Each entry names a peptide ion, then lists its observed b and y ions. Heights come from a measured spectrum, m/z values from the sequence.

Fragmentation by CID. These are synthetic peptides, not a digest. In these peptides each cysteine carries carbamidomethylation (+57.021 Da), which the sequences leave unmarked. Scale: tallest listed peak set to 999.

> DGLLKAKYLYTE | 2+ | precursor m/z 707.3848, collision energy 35
- 249.108;341 y2
- 286.140;544 b3
- 399.224;214 b4
- 412.171;180 y3
- 444.229;6 y7++
- 445.261;16 b8++
- 501.803;19 b9++
- 508.277;89 y8++
- 525.255;91 y4
- 527.319;70 b5
- 564.819;239 y9++
- 583.334;324 b10++
- 598.356;291 b6
- 621.361;91 y10++
- 633.858;357 b11++
- 649.871;999 y11++
- 688.319;172 y5
- 726.451;179 b7
- 816.414;265 y6
- 887.451;934 y7
- 889.514;227 b8
- 1002.598;590 b9
- 1015.546;654 y8
- 1128.630;179 y9
- 1165.662;612 b10
- 1241.714;10 y10
- 1266.709;32 b11
- 1298.735;1 y11

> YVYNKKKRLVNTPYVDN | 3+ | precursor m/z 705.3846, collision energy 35
- 248.088;43 y2
- 263.139;22 b2
- 347.156;17 y3
- 426.202;5 b3
- 462.769;6 b7++
- 510.219;3 y4
- 540.245;5 b4
- 607.272;47 y5
- 646.896;35 b10++
- 659.859;8 y11++
- 668.340;12 b5
- 723.907;8 y12++
- 754.441;171 b12++
- 787.954;3 y13++
- 796.435;5 b6
- 802.967;52 b13++
- 822.363;7 y7
- 844.976;8 y14++
- 884.499;430 b14++
- 921.431;9 y8
- 924.530;1 b7
- 926.507;84 y15++
- 934.033;999 b15++
- 976.042;5 y16++
- 991.547;656 b16++
- 1034.515;1 y9
- 1080.631;1 b8
- 1190.616;1 y10
- 1292.784;1 b10
- 1406.827;1 b11
- 1446.806;1 y12
- 1604.927;1 b13

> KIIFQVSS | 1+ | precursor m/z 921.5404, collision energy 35
- 292.150;5 y3
- 355.270;28 b3
- 420.209;14 y4
- 502.339;73 b4
- 567.277;51 y5
- 630.397;151 b5
- 680.361;35 y6
- 729.466;993 b6
- 793.445;17 y7
- 816.498;999 b7

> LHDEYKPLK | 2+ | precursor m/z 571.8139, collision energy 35
- 243.176;2 y4++
- 248.114;1 b4++
- 251.150;464 b2
- 260.197;12 y2
- 329.645;1 b5++
- 357.250;163 y3
- 366.177;105 b3
- 389.229;1 y6++
- 442.219;16 b7++
- 485.345;65 y4
- 495.220;105 b4
- 498.761;60 b8++
- 515.272;676 y8++
- 648.408;142 y5
- 658.283;127 b5
- 777.451;165 y6
- 786.378;133 b6
- 883.431;25 b7
- 892.477;999 y7
- 996.515;125 b8
- 1029.536;10 y8

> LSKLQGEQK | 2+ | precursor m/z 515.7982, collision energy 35
- 147.113;32 y1
- 201.123;77 b2
- 231.121;2 y4++
- 275.171;197 y2
- 295.151;6 y5++
- 314.195;6 b6++
- 329.218;120 b3
- 351.693;17 y6++
- 404.214;45 y3
- 415.740;999 y7++
- 442.302;334 b4
- 442.745;334 b8++
- 459.256;844 y8++
- 461.235;544 y4
- 570.361;175 b5
- 589.294;448 y5
- 627.382;35 b6
- 702.378;858 y6
- 756.425;343 b7
- 830.473;209 y7
- 884.484;168 b8
- 917.505;66 y8

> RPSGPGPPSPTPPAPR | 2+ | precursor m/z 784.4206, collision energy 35
- 254.161;185 b2
- 272.172;105 y2
- 341.193;20 b3
- 343.209;12 y3
- 373.701;9 b8++
- 398.215;75 b4
- 417.217;4 b9++
- 440.262;54 y4
- 460.253;8 y9++
- 495.267;71 b5
- 508.780;90 y10++
- 516.267;25 b11++
- 537.291;558 y11++
- 537.314;558 y5
- 552.289;168 b6
- 564.793;105 b12++
- 585.817;53 y12++
- 613.320;50 b13++
- 614.328;84 y13++
- 638.362;31 y6
- 648.838;75 b14++
- 649.342;62 b7
- 657.844;24 y14++
- 697.365;78 b15++
- 706.370;127 y15++
- 735.415;343 y7
- 746.394;220 b8
- 822.447;108 y8
- 833.426;268 b9
- 919.500;84 y9
- 930.479;38 b10
- 1016.552;444 y10
- 1031.527;999 b11
- 1073.574;133 y11
- 1128.580;46 b12
- 1170.627;282 y12
- 1225.632;31 b13
- 1227.648;235 y13
- 1296.670;656 b14
- 1314.680;568 y14
- 1393.722;113 b15
- 1411.733;690 y15

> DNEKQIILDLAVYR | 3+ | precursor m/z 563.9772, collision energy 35
- 175.119;28 y1
- 219.129;2 y3++
- 230.077;16 b2
- 244.111;3 b4++
- 254.648;4 y4++
- 308.140;1 b5++
- 311.190;35 y5++
- 338.182;342 y2
- 359.120;18 b3
- 364.682;48 b6++
- 368.703;24 y6++
- 421.224;286 b7++
- 425.245;171 y7++
- 437.251;811 y3
- 477.766;268 b8++
- 481.787;63 y8++
- 487.215;16 b4
- 508.288;999 y4
- 535.280;508 b9++
- 538.329;12 y9++
- 591.822;563 b10++
- 602.358;6 y10++
- 615.273;36 b5
- 621.372;267 y5
- 627.340;608 b11++
- 666.406;22 y11++
- 676.875;457 b12++
- 728.357;276 b6
- 730.927;29 y12++
- 736.399;492 y6
- 758.406;123 b13++
- 787.949;6 y13++
- 841.441;302 b7
- 849.483;315 y7
- 954.525;49 b8
- 962.567;14 y8
- 1069.552;157 b9
- 1075.651;1 y9
- 1182.636;1 b10
- 1253.674;4 b11
- 1331.805;1 y11

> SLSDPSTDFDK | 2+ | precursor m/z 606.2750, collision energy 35
- 201.123;149 b2
- 262.140;14 y2
- 288.155;46 b3
- 313.145;3 y5++
- 356.661;10 y6++
- 403.182;192 b4
- 405.187;115 y7++
- 409.208;45 y3
- 462.701;14 y8++
- 500.235;22 b5
- 506.217;81 y9++
- 524.235;38 y4
- 562.759;40 y10++
- 625.283;22 y5
- 688.315;30 b7
- 712.315;43 y6
- 803.342;51 b8
- 809.368;738 y7
- 924.395;190 y8
- 950.410;30 b9
- 1011.427;999 y9
- 1065.437;46 b10
- 1124.511;1 y10

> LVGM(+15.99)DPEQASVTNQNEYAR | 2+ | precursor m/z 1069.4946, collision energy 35
- 409.219;93 y3
- 417.217;30 b4
- 532.244;236 b5
- 538.262;59 y4
- 591.281;1 y10++
- 629.296;6 b6
- 652.305;186 y5
- 690.829;4 y12++
- 755.350;5 y13++
- 758.339;88 b7
- 780.363;177 y6
- 803.876;212 y14++
- 861.390;32 y15++
- 886.398;148 b8
- 894.406;366 y7
- 934.908;43 y16++
- 957.435;292 b9
- 963.418;685 y17++
- 995.454;999 y8
- 1012.953;44 y18++
- 1044.467;115 b10
- 1094.522;272 y9
- 1143.535;216 b11
- 1181.555;725 y10
- 1244.583;69 b12
- 1252.592;370 y11
- 1358.626;48 b13
- 1380.650;165 y12
- 1486.684;43 b14
- 1509.693;24 y13
- 1600.727;24 b15
- 1606.746;550 y14
- 1721.773;69 y15
- 1729.770;45 b16
- 1868.808;2 y16
- 1892.833;18 b17
- 1925.829;8 y17
- 1963.870;34 b18

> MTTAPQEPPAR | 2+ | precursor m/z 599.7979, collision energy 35
- 175.119;5 y1
- 233.095;39 b2
- 246.156;1 y2
- 285.156;1 y5++
- 334.143;23 b3
- 343.209;14 y3
- 349.185;1 y6++
- 397.711;257 y7++
- 405.180;147 b4
- 433.230;36 y8++
- 440.262;336 y4
- 483.754;105 y9++
- 502.233;6 b5
- 534.278;32 y10++
- 569.304;79 y5
- 630.292;24 b6
- 697.363;28 y6
- 759.334;164 b7
- 794.416;999 y7
- 856.387;5 b8
- 865.453;82 y8
- 953.440;1 b9
- 966.500;102 y9
- 1024.477;36 b10
- 1067.548;13 y10

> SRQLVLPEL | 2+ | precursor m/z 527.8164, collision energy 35
- 243.145;16 b4++
- 244.140;7 b2
- 261.145;9 y2
- 349.221;3 b6++
- 358.197;823 y3
- 372.199;3 b3
- 462.269;295 b8++
- 471.281;461 y4
- 484.300;19 y8++
- 485.283;30 b4
- 570.350;11 y5
- 584.352;455 b5
- 683.434;2 y6
- 697.436;999 b6
- 794.488;7 b7
- 811.492;19 y7
- 923.531;51 b8